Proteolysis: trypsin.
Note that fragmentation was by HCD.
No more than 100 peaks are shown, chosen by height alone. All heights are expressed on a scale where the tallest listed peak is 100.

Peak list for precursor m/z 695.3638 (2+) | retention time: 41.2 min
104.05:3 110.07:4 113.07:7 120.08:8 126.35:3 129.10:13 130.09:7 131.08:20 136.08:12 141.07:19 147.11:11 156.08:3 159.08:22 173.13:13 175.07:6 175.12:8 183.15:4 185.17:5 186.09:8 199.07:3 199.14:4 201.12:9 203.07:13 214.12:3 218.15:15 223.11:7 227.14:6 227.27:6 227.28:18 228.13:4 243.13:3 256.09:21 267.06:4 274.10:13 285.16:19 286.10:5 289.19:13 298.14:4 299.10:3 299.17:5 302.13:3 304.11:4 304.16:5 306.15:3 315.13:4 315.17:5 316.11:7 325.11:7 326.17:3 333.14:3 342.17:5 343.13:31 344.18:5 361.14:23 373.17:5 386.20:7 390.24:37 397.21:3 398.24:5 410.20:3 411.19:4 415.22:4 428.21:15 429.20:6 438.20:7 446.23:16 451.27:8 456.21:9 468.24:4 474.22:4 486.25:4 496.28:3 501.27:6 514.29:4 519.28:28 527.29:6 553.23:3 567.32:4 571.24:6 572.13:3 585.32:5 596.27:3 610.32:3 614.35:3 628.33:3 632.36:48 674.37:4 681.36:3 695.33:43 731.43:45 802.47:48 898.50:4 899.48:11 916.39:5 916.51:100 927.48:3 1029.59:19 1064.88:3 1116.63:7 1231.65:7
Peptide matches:
#1 GTDSINAVLETAAK | 99%
Modifications: none; Theoretical neutral mass: 1388.7147 Da; Mass error: -1.2 ppm; Backbone bonds with an ion: 12 of 13; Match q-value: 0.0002; Stretches of unproven order: G1-T2
Annotated peaks: 147.11 y1 +K | 218.15 y2 +A | 289.19 y3 +A | 390.24 y4 +T | 519.28 y5 +E | 632.36 y6 +L | 731.43 y7 +V | 802.47 y8 +A | 916.51 y9 +N | 1029.59 y10 +I | 1116.63 y11 +S | 1231.65 y12 +D | 159.08 b2 +GT | 274.10 b3 +D | 361.14 b4 +S | 474.22 b5 +I | 129.10 y1-H2O | 130.09 y1-NH3 | 201.12 y2-NH3 | 501.27 y5-H2O | 614.35 y6-H2O | 898.50 y9-H2O | 899.48 y9-NH3 | 141.07 b2-H2O | 256.09 b3-H2O | 343.13 b4-H2O | 456.21 b5-H2O | 571.24 b6-NH3 | 131.08 a2 | 333.14 a4 | 446.23 a5 | 175.07 int. DS-CO | 186.09 int. NA | 203.07 int. DS | 228.13 int. IN | 243.13 int. LE | 285.16 int. NAV | 286.10 int. TDS-H2O | 299.17 int. INA | 302.13 int. ETA | 304.11 int. TDS | 315.17 int. SIN | 326.17 int. LET-H2O | 344.18 int. LET | 373.17 int. ETAA | 386.20 int. SINA | 398.24 int. INAV | 415.22 int. LETA